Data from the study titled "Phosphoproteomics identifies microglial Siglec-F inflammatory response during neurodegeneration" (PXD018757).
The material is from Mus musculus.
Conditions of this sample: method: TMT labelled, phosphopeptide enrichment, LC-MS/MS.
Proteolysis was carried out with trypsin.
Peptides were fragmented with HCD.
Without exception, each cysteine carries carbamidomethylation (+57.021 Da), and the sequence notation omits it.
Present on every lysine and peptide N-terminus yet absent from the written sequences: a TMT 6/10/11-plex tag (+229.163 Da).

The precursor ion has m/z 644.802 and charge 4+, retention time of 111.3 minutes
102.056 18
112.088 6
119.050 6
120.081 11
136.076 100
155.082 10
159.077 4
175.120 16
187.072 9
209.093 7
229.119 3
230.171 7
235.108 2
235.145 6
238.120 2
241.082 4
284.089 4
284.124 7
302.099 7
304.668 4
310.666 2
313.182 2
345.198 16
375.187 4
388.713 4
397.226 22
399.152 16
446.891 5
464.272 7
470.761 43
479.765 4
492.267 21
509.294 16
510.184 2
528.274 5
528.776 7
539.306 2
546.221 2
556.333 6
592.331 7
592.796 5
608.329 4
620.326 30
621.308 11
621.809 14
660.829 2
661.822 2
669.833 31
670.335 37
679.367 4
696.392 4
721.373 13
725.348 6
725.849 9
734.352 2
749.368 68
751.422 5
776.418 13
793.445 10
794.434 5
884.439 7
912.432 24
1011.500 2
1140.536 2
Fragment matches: 175.120 = y1 +R | 556.333 = y4 +PQR | 345.198 = b1 +D | 492.267 = b2 +F | 620.326 = b3 +Q | 749.368 = b4 +E | 912.432 = b5 +Y | 1011.500 = b6 +V | 1140.536 = b7 +E | 539.306 = y4-NH3 | 313.182 = y5-H3PO4(2+) | 696.392 = y6-H3PO4 | 793.445 = y7-H3PO4 | 397.226 = y7-H3PO4(2+) | 470.761 = y8-H3PO4(2+) | 528.274 = y9-H3PO4(2+) | 592.796 = y10-H3PO4(2+) | 621.308 = y11-H3PO4(2+) | 669.833 = y12-H3PO4(2+) | 734.352 = y13-H3PO4(2+) | 464.272 = a2 | 592.331 = a3 | 721.373 = a4 | 884.439 = a5 | 155.082 = internal PG | 159.077 = internal GE-CO | 187.072 = internal GE | 229.119 = internal VE | 284.089 = internal GED-H2O | 284.124 = internal EPG | 302.099 = internal GED | 399.152 = internal PGED | 546.221 = internal PGEDF | 102.056 = imm. E | 112.088 = imm. R-NH3 | 120.081 = imm. F | 136.076 = imm. Y | 230.171 = cleaved tag | 621.809 = y11-H3PO4(2+) isotope | 670.335 = y12-H3PO4(2+) isotope
Candidate sequences:
1) DFQEYVEPGEDFPAS(ph)PQRR: firm
Theoretical neutral mass: 2575.1583 Da | Share of listed intensity explained: 83% | Cleavages seen: 9 of 18 | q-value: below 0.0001 | Source protein: Cytoplasmic dynein 1 light intermediate chain 1 (Dync1li1, Q8R1Q8) | Residues: 193-211 | Taxon: Mus musculus